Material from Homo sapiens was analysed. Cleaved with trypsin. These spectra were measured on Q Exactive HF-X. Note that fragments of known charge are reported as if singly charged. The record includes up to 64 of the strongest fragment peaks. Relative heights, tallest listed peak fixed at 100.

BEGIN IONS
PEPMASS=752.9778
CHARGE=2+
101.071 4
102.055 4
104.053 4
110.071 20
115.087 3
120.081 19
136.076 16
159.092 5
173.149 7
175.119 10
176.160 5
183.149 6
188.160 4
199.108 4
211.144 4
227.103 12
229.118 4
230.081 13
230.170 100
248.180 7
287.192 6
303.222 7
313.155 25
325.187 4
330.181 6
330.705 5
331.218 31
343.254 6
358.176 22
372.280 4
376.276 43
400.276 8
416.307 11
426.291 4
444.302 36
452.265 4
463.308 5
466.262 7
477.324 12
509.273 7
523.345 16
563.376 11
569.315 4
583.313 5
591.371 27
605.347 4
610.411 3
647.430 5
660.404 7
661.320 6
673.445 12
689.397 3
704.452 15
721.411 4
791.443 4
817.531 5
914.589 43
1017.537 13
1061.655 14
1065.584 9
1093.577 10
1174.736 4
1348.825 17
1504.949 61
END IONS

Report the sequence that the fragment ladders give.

Given a precursor m/z of 752.9778 and a charge of 2+, the neutral mass equals 1503.941 Da.

The y ions, taken from the C-terminus, build up from water plus a proton (19.018):
y1 376.276: +357.258 = K(+229.16)
y2 477.324: +101.048 = T
y4 647.430: +170.106 = a gap consistent with A + V, or G + L/I
y5 704.452: +57.022 = G
y6 817.531: +113.079 = L/I
y7 914.589: +97.058 = P
y8 1061.655: +147.066 = F
y9 1174.736: +113.081 = L/I
Last y ion to whole peptide (MH+): 330.21 = T with the terminal +229.16

Beginning at a proton (1.007), read the b ions from the N-terminus:
b1 331.218: +330.211 = T with the terminal +229.16
b2 444.302: +113.084 = L/I
b3 591.371: +147.069 = F

These singly charged ions give only part of the sequence: (tmt)-TLFPLG<gap 170.106>TK(tmt). L stands for leucine or isoleucine, which have the same mass.

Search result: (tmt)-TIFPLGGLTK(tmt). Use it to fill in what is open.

170.106 Da is GL, whose residues add up to 170.106.
The peptide's calculated mass is 1503.943 Da.

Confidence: confident, 99%
Explained peaks:
120.081	immonium F
230.170	whole tag
303.222	a_1
325.187	int(PLGG)
331.218	b_1
376.276	y_1
416.307	a_2
426.291	b_2-H2O
444.302	b_2
477.324	y_2
563.376	a_3
591.371	b_3
647.430	y_4
704.452	y_5
817.531	y_6
914.589	y_7
1061.655	y_8
1174.736	y_9
1504.949	precursor